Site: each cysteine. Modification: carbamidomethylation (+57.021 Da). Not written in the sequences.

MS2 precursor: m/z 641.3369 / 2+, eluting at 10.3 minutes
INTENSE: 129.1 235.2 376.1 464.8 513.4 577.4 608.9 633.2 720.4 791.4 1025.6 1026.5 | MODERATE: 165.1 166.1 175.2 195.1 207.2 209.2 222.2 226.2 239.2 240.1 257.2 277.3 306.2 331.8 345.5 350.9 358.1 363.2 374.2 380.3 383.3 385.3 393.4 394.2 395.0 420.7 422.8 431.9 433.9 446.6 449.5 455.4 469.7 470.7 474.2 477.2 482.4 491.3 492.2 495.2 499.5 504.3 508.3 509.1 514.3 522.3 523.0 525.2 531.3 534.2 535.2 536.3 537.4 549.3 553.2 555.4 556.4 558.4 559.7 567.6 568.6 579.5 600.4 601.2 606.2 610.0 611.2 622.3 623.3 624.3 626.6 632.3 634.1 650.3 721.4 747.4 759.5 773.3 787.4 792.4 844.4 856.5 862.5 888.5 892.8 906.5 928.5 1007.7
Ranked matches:
  KKPHASVGTHGY 99%
Modifications: none
Monoisotopic mass: 1280.6626 Da
Precursor error: -2.6 ppm
Share of listed intensity explained: 42%
Cleavages seen: 9 of 11
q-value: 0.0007
Precursor neutral mass: 1280.659 Da
Cleavage: one end was not made by the enzyme
Residues whose order the peaks leave open: H10-Y12
Assignments:
464.8 → y9^2+
1025.6 → y10
513.4 → y10^2+
791.4 → y8
577.4 → y11^2+
376.1 → y3
720.4 → y7
1026.5 → y10 isotope
633.2 → y6
534.2 → y5
928.5 → y9
257.2 → b2
721.4 → y7 isotope
239.2 → y2 or b2-H2O
787.4 → b8-H2O
474.2 → b4-NH3
477.2 → y4
491.3 → b4
906.5 → b9
792.4 → y8 isotope
358.1 → y3-H2O
165.1 → y1-NH3
634.1 → y6 isotope
888.5 → b9-H2O

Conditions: The sample derives from Homo sapiens. Proteomic profiling of nine commonly used hepatocellular carcinoma cell lines, with each cell line's digest fractionated by high-pH reversed-phase chromatography into six fractions and analysed by data-dependent LC-MS/MS. The aim is a proteome overview of the cell lines and a spectral library for DIA quantification. The runs here are the six fractions of one replicate of the HCCLM3 cell line. Recorded for this sample: run type: fraction series; strain: HCCLM3; material: cultured cells; health: hepatocellular carcinoma; medium: DMEM with 10% fetal bovine serum; extract: whole-cell lysate tryptic peptides, high-pH reversed-phase fractionated; fraction: 3. Proteolytic enzyme: trypsin. Setup: Q Exactive HF, HCD. Low-resolution MS/MS; allow 0.5 m/z on fragment masses.